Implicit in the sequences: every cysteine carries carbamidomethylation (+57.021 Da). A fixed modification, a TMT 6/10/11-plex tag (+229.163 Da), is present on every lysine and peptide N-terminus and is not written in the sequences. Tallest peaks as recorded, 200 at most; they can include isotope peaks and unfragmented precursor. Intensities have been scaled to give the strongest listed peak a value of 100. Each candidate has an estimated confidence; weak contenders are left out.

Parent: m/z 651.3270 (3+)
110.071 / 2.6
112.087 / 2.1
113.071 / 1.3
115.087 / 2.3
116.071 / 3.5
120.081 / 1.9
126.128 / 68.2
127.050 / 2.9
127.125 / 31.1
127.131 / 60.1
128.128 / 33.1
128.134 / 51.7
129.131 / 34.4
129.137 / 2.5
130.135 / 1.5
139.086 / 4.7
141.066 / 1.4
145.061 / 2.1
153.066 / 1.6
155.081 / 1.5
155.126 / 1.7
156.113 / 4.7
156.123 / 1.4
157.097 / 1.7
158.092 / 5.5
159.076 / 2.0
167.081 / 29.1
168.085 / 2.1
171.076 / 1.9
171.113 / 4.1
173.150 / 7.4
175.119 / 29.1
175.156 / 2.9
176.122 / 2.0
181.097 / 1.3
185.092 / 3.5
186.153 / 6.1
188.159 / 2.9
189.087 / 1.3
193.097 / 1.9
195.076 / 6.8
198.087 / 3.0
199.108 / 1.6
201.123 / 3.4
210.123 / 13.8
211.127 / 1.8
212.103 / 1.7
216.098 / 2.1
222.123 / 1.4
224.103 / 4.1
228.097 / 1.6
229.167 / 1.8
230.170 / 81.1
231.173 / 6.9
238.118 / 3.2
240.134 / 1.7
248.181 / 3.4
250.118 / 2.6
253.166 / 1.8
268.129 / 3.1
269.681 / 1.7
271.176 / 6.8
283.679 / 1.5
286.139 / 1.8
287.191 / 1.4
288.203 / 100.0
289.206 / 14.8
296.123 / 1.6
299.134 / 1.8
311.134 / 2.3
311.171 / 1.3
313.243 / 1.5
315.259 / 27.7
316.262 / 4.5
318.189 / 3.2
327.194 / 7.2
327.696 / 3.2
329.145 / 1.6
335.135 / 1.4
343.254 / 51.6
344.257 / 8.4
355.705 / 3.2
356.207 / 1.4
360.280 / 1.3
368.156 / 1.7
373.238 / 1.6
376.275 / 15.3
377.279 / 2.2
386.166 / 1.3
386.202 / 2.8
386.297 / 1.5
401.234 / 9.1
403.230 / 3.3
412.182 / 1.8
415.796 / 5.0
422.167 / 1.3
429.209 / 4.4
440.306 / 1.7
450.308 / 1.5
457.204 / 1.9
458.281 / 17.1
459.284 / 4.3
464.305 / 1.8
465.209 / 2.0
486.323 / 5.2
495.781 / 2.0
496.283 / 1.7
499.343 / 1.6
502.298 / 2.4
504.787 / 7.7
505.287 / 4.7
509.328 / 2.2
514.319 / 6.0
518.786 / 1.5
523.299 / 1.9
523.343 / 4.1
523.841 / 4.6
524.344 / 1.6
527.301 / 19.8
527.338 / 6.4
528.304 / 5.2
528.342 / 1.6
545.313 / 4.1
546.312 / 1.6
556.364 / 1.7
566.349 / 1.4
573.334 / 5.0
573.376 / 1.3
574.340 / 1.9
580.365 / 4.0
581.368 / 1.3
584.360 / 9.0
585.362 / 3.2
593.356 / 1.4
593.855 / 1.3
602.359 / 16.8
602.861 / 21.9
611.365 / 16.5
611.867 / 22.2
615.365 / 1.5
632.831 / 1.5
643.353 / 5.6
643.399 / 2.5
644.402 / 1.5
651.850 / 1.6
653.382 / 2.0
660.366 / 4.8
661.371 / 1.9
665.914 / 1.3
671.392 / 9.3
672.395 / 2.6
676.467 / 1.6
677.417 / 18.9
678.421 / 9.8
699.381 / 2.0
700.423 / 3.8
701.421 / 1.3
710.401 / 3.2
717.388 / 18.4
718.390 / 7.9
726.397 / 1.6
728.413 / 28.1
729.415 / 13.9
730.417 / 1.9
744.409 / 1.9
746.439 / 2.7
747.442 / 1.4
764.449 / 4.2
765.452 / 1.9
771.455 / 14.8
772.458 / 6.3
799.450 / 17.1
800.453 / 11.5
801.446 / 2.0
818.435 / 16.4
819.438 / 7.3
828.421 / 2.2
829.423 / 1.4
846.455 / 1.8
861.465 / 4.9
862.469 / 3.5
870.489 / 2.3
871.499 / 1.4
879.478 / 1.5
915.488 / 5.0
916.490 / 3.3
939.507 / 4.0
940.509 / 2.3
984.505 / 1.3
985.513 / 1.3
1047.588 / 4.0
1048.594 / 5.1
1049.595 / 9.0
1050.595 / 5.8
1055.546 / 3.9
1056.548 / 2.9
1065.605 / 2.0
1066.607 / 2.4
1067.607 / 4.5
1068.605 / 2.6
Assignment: LPSGSGAAS(+79.97)PTGSAVDIR
P(correct): 0.99
Modifications: phosphorylation on S9
Elemental formula: C76[13C]4H136N22[15N]O31P
Error: -1.2 ppm
Intensity explained: 66%
Matched peaks: {"112.087": "immonium R-NH3", "126.128": "tag reporter", "127.050": "internal-SG-H2O", "127.125": "tag reporter", "127.131": "tag reporter", "128.128": "tag reporter", "128.134": "tag reporter", "129.131": "tag reporter", "129.137": "tag reporter", "130.135": "tag reporter", "141.066": "internal-TG-H2O", "145.061": "internal-SG", "157.097": "internal-PS-CO", "158.092": "y1-NH3", "159.076": "internal-TG", "167.081": "internal-PS-H2O", "168.085": "internal-PS-H2O isotope", "171.113": "internal-AV", "175.119": "y1", "176.122": "y1 isotope", "181.097": "internal-PT-H2O", "185.092": "internal-PS", "198.087": "internal-SGA-H2O", "199.108": "internal-PT", "216.098": "internal-SGA", "230.170": "cleaved tag", "231.173": "cleaved tag isotope", "271.176": "y2-NH3", "286.139": "internal-AVD", "288.203": "y2", "289.206": "y2 isotope", "315.259": "a1", "316.262": "a1 isotope", "329.145": "internal-PSGS", "343.254": "b1", "344.257": "b1 isotope", "386.166": "internal-PSGSG", "386.202": "y3-NH3", "403.230": "y3", "440.306": "b2", "457.204": "internal-PSGSGA", "499.343": "a3", "502.298": "y4", "509.328": "b3-H2O", "527.338": "b3", "528.342": "b3 isotope", "556.364": "a4", "566.349": "b4-H2O", "573.334": "y5", "574.340": "y5 isotope", "584.360": "b4", "585.362": "b4 isotope", "643.399": "a5", "644.402": "a5 isotope", "653.382": "b5-H2O", "660.366": "y6", "661.371": "y6 isotope", "671.392": "b5", "672.395": "b5 isotope", "699.381": "y7-H2O", "710.401": "b6-H2O", "717.388": "y7", "718.390": "y7 isotope", "728.413": "b6", "729.415": "b6 isotope", "730.417": "b6 2nd isotope", "771.455": "a7", "772.458": "a7 isotope", "799.450": "b7", "800.453": "b7 isotope", "818.435": "y8", "819.438": "y8 isotope", "870.489": "b8", "871.499": "b8 isotope", "915.488": "y9", "916.490": "y9 isotope", "939.507": "b9-H3PO4", "940.509": "b9-H3PO4 isotope", "984.505": "y10-H3PO4", "985.513": "y10-H3PO4 isotope", "1055.546": "y11-H3PO4", "1056.548": "y11-H3PO4 isotope"}

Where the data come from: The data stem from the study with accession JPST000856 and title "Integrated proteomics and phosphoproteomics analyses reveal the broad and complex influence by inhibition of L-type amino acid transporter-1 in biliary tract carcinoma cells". The analysed material came from Homo sapiens. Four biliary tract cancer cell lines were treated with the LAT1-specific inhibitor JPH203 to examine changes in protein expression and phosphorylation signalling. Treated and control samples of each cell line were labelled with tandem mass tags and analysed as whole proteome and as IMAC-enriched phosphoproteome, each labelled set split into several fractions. Sample conditions: strain: HuCCT1; material: biliary tract cancer cells; extract: IMAC phosphopeptide enrichment. Digestion was done with trypsin. Tandem mass spectra were obtained on Q Exactive.